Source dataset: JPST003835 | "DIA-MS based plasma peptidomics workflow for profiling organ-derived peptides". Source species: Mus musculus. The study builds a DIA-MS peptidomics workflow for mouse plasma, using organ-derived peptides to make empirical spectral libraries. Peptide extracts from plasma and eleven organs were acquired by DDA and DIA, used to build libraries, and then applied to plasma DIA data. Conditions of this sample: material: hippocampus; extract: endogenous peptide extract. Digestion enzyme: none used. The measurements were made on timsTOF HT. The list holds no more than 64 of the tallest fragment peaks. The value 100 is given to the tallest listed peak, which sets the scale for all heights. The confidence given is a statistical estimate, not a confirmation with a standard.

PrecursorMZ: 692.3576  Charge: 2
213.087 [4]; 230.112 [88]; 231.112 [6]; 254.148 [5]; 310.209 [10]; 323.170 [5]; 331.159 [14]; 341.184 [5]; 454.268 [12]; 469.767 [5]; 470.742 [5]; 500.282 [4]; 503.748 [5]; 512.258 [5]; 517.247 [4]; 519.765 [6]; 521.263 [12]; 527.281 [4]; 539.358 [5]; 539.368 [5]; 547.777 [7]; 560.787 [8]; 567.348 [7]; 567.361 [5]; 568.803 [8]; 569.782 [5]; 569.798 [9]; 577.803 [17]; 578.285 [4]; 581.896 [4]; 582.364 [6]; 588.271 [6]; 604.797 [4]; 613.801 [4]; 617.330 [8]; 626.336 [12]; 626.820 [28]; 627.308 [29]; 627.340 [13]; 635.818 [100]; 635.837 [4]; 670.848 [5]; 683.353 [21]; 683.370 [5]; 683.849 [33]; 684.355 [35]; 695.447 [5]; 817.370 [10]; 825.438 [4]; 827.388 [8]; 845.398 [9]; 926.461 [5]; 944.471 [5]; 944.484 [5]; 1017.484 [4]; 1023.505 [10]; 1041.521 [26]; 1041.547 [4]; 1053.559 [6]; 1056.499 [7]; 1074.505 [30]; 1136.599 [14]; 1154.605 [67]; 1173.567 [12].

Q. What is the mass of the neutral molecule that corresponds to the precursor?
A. Multiplying (m/z − 1.00728) by 2 gives a neutral mass of 1382.701 Da.

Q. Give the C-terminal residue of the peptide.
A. N, that is, asparagine.

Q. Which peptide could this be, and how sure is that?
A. IPVGSLKNEDTPN
How sure: firm, 99%
Not ruled out: nothing close

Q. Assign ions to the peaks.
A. y12++ = 635.82 | y2+ = 230.11 | b11+ = 1154.61 | precursor-NH3++ 13C = 684.36 | precursor-NH3++ = 683.85 | y10+ = 1074.51 | y12-NH3++ = 627.31 | y12-H2O++ = 626.82 | precursor-H2O++ = 683.35 | b11++ = 577.80 | y3+ = 331.16 | b11-H2O+ = 1136.60 | b5+ = 454.27 | b12++ = 626.34 | y11+ = 1173.57 | y7+ = 817.37 | b3+ = 310.21 | b12-H2O++ = 617.33 | b11-H2O++ = 568.80 | y10-H2O+ = 1056.50 | b6+ = 567.35 | b10+ = 1053.56 | int. PVGSLK = 582.36 | a6+ = 539.36 | b7+ = 695.45 | int. PVG = 254.15 | b9++ = 469.77 | int. PVGS = 341.18 | b10++ = 527.28 | y9+ = 1017.48 | y2-NH3+ = 213.09 | y11-H2O++ = 578.29

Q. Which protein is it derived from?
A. Secretogranin-2 (Scg2, Q03517), residues 569 to 581.

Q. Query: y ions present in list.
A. y2, y3, y7, y9, y10, y11 and y12.

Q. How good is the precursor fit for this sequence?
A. Error -2.5 ppm vs. calculated m/z 692.3594.

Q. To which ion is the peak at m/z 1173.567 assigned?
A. m/z 1173.567 is due to y11+, that is, the last 11 residues (VGSLKNEDTPN), charge 1+.